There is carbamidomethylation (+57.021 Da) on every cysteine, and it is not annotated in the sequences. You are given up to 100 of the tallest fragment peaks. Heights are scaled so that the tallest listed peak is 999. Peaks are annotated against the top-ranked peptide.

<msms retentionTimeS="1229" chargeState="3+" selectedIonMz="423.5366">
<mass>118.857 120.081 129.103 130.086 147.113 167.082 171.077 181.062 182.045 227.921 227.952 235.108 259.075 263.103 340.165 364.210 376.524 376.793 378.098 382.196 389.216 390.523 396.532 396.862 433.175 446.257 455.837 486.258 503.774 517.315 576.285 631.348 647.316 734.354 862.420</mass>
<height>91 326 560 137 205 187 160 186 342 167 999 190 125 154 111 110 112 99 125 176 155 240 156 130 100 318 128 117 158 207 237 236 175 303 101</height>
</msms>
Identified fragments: y1-H2O = 129.103, F immonium = 120.081, y7^2+ = 446.257, y4 = 517.315, y1 = 147.113, y8^2+ = 503.774, y3 = 389.216, y1-NH3 = 130.086, b3 = 378.098, y6-NH3^2+ = 364.210
Assignment: DM[Oxidation]DFLNKNQK
Posterior probability: 0.99
Lower-ranked matches: none
Formula: C53H85N15O19S; Mass error: +1.0 ppm; Matched intensity: 31%; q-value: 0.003; Neutral mass: 1267.588 Da

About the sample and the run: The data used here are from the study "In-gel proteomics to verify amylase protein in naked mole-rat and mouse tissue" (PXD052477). The study covers Mus musculus and Heterocephalus glaber. Proteolysis was carried out with trypsin. Run on Orbitrap Exploris 480, fragmented with HCD.